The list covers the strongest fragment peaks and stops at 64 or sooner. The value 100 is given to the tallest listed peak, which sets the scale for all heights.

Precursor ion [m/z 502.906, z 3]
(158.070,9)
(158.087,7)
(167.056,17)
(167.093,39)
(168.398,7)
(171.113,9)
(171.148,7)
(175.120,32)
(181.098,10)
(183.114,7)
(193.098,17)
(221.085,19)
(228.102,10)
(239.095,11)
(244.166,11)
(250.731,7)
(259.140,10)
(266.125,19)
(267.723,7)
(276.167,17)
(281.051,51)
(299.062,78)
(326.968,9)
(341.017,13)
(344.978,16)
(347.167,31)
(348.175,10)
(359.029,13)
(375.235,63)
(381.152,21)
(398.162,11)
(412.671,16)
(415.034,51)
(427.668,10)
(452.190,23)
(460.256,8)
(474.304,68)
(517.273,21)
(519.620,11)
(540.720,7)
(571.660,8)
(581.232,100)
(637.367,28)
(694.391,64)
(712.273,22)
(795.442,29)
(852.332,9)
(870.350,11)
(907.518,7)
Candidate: H[Carbamidomethyl]ADAEMTGYVVTR
Match probability: 0.60
Other contenders: [Carbamidomethyl]-HADAEMTGYVVTR [0.10]
Precursor neutral mass: 1505.696 Da
Peak assignments, assuming the first: 167.093 (a1), 175.120 (y1), 259.140 (y2-NH3), 266.125 (b2), 276.167 (y2), 375.235 (y3), 381.152 (b3), 398.162 (b7-H2O(2+)), 452.190 (b4), 474.304 (y4), 581.232 (b5), 637.367 (y5), 694.391 (y6), 712.273 (b6), 795.442 (y7), 852.332 (b8-H2O), 870.350 (b8)

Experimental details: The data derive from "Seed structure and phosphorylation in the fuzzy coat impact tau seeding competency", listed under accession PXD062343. Material from Homo sapiens was analysed. Sample conditions: treatment: GSK3 beta + SAPK4 (MAPK13) + CK1 delta kinases. The sample was digested using trypsin. Spectra from Orbitrap Exploris 480, fragmentation method HCD.